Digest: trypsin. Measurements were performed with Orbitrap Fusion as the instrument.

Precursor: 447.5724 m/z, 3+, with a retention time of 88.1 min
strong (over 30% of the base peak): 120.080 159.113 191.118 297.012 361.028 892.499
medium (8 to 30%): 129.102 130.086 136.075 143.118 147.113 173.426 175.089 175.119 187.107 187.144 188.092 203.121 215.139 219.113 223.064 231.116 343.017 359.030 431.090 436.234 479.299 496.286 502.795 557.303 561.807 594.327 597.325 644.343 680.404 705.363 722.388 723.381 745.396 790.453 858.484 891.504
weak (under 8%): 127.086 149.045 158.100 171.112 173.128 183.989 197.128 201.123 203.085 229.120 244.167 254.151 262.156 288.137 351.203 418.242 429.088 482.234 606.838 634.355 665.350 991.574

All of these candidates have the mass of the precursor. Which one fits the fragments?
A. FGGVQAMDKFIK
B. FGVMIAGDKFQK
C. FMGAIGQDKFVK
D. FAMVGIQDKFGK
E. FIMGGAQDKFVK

D, that is, FAMVGIQDKFGK. Ion types: b and y; matched: 2 for A, 4 for B, 3 for C, 12 for D and 5 for E.

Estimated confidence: 99%
Assignments:
120.080	imm(F)
892.499	y8
191.118	a2
147.113	y1
496.286	y9²⁺
129.102	y1-H2O
130.086	y1-NH3
187.107	y2-NH3
722.388	y6
219.113	b2
561.807	y10²⁺
594.327	y5
479.299	y4
705.363	y6-NH3
597.325	y11²⁺
288.137	internal MVG
351.203	y3
991.574	y9
418.242	y7²⁺